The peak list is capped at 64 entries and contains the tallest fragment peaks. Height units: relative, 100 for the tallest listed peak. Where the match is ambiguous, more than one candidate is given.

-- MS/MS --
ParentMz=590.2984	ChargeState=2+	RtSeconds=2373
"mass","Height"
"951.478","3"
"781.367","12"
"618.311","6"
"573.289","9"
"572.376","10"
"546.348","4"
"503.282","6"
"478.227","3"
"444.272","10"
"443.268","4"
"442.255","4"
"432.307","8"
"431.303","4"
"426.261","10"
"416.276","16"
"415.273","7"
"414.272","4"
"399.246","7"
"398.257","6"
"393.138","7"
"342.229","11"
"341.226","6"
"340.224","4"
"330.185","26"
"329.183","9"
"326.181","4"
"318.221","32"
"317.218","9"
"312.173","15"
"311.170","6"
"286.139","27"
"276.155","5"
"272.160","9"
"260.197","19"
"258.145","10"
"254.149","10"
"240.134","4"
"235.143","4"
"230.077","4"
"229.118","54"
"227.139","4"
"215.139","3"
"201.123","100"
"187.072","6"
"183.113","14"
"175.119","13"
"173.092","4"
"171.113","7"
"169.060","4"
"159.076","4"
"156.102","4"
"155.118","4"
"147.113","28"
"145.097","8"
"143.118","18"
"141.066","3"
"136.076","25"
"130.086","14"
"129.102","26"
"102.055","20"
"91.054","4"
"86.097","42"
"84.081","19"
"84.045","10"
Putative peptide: VEGIYDNIEK (99%)
Mods: none; Formula: C52H82N12O19; Theoretical neutral mass: 1178.5819 Da; Intensity explained: 58%; Bond coverage: 7 of 9; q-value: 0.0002; Protein: Leucine dehydrogenase (ldh, A0A0B6AUL4); Location: 310-319; Taxon: Priestia megaterium; Observed mass: 1178.582 Da; Order not fixed by the main ion series: V1-E2, N7-I8
What each peak is:
84.045,Imm-E-H2O
84.081,Imm-K-NH3
86.097,Imm-L/I
102.055,Imm-E
129.102,y1-H2O
130.086,y1-NH3
136.076,Imm-Y
143.118,internal GI-CO
147.113,y1
159.076,internal EG-CO
169.060,internal EG-H2O
171.113,internal GI
187.072,internal EG
201.123,a2
229.118,b2
230.077,internal DN
258.145,a3
276.155,y2
286.139,b3
393.138,internal YDN
503.282,y4
618.311,y5
781.367,y6
951.478,y8

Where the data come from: The biological source of the sample is Priestia megaterium NBRC 15308 = ATCC 14581. Proteolysis was carried out with trypsin. Mass spectrometer used: Q Exactive.